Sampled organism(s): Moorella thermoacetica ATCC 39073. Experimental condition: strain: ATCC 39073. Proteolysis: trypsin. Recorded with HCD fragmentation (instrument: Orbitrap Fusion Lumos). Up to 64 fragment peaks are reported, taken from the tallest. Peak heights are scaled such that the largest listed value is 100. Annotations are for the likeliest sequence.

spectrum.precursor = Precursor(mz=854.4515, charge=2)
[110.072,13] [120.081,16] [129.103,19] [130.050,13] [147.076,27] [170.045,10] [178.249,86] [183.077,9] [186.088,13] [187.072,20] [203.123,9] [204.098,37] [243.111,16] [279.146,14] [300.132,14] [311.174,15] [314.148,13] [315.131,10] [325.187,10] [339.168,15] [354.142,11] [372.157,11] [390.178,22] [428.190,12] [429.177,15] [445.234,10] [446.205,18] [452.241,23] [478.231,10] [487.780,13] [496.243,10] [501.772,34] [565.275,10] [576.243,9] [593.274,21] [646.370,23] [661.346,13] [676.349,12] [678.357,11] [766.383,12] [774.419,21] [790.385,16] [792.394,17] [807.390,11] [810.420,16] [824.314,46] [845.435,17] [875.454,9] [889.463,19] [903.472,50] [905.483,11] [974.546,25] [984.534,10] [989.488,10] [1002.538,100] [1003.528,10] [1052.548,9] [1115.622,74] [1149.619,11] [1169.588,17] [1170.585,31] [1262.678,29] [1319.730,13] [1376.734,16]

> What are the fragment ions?
110.072,imm. H
120.081,imm. F
130.050,y1-NH3
147.076,y1
186.088,y2-H2O
187.072,y2-NH3
204.098,y2
243.111,GGQ internal
300.132,GGQG internal
314.148,y3-H2O
315.131,y3-NH3
325.187,PGAV internal
372.157,y4-NH3
390.178,FGGQ internal
429.177,y5-NH3
446.205,y5
452.241,b9++
501.772,b10++
576.243,y6-NH3
593.274,y6
646.370,b7
676.349,y13-H2O++
774.419,b8
845.435,precursor-H2O++
903.472,b9
974.546,a10
984.534,b10-H2O
1002.538,b10
1115.622,b11
1262.678,b12
1319.730,b13
1376.734,b14

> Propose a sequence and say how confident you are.
LPGAVAHQEVIFGGQGQ
How sure: fairly confident, 90%
Alternative assignments: none

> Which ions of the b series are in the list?
b7, b8, b9, b10, b11, b12, b13 and b14.

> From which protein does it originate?
4-hydroxy-tetrahydrodipicolinate reductase (dapB, Q2RJL2), residues 210 to 226; the same sequence is also encoded elsewhere (other genes: 1).

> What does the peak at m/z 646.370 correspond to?
The peak at m/z 646.370 is assigned to b7, which represents the first 7 residues (LPGAVAH), charge 1+.

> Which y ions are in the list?
y1, y2, y5 and y6.